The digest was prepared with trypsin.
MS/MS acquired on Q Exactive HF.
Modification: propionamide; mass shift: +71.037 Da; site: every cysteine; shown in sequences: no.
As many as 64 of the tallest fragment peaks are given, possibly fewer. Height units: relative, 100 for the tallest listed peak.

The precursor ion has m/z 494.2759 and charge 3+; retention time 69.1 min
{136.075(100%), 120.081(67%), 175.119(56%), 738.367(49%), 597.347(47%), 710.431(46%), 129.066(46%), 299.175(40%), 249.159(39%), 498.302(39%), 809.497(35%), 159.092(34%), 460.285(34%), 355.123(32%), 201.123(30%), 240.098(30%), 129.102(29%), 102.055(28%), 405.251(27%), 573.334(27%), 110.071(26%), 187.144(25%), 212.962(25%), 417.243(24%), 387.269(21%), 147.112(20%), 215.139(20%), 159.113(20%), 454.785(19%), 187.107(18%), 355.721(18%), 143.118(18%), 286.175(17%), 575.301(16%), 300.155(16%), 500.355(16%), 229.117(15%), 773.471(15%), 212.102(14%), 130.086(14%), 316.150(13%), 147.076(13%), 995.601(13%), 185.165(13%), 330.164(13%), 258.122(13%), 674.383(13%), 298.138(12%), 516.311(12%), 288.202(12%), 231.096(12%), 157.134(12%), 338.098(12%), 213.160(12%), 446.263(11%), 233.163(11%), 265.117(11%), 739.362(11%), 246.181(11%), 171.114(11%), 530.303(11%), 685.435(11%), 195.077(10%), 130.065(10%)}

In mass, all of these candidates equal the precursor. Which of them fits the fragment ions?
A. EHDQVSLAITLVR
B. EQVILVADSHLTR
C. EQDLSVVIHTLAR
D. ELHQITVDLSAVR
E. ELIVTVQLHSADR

C, which is EQDLSVVIHTLAR.

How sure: 0.99
Labelled peaks: 175.119 = y1 | 460.285 = y4 | 597.347 = y5 | 299.175 = y5^2 | 710.431 = y6 | 355.721 = y6^2 | 809.497 = y7 | 405.251 = y7^2 | 454.785 = y8^2 | 995.601 = y9 | 498.302 = y9^2 | 240.098 = b2-18 | 355.123 = b3-18 | 102.055 = a1 | 286.175 = internal-SVV | 298.138 = internal-DLS-18 | 316.150 = internal-DLS | 110.071 = immonium H
Probably co-isolated: LGEYGFQNALIVR (3+), giving 171.114 = b2 | 300.155 = b3 | 387.269 = y3 | 500.355 = y4 | 685.435 = y6